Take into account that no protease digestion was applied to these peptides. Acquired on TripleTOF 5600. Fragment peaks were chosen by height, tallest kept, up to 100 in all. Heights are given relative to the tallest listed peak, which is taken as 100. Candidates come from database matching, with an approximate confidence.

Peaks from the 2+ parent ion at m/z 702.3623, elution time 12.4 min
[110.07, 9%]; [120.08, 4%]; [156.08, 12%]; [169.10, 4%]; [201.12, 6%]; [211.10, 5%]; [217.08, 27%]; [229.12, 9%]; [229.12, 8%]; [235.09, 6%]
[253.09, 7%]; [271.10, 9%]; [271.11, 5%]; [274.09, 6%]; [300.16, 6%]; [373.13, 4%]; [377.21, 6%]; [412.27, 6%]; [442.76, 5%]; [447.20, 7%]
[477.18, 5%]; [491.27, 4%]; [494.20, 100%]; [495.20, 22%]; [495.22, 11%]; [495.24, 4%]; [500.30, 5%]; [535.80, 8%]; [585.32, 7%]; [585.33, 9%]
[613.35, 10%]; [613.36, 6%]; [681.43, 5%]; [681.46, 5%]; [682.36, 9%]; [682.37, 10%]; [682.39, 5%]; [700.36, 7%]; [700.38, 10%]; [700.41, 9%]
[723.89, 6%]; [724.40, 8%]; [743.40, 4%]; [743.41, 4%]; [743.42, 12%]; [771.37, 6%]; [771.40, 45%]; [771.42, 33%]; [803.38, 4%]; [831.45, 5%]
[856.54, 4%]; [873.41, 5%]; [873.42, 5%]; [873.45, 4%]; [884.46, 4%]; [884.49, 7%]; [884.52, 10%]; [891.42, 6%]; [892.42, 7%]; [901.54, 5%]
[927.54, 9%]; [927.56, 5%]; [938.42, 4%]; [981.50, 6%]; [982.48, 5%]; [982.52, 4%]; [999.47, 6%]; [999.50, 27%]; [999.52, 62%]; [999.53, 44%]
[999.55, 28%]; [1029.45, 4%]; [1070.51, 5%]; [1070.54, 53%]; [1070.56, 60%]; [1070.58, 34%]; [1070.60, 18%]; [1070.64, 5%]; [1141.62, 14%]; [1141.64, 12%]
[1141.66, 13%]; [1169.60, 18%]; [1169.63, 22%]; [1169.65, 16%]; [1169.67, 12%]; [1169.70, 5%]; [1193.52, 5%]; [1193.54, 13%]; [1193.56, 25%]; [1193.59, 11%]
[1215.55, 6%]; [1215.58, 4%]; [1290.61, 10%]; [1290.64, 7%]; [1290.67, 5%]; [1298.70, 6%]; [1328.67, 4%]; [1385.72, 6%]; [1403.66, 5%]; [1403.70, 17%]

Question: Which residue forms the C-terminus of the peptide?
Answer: S = serine.

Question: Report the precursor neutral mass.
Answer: Result 1402.710 Da; calc: (m/z − 1.00728) × 2.

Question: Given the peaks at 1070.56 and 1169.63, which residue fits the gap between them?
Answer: The match is valine (V): gap 99.07, residue mass 99.07.

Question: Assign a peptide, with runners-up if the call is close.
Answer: RALASGGSALDAVES
Match confidence: 0.99

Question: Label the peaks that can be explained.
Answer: y2-H2O+ (217.08), y2+ (235.09), ALD internal (300.16), b9-H2O++ (377.21), b4+ (412.27), b10++ (442.76), b11-H2O++ (491.27), b13++ (585.32), b7+ (613.35), b8-H2O+ (682.36), b8+ (700.38), b9+ (771.40), b10+ (884.49), b11-H2O+ (981.50), b11-NH3+ (982.48), b11+ (999.52), b12+ (1070.56), a13+ (1141.64), b13+ (1169.63)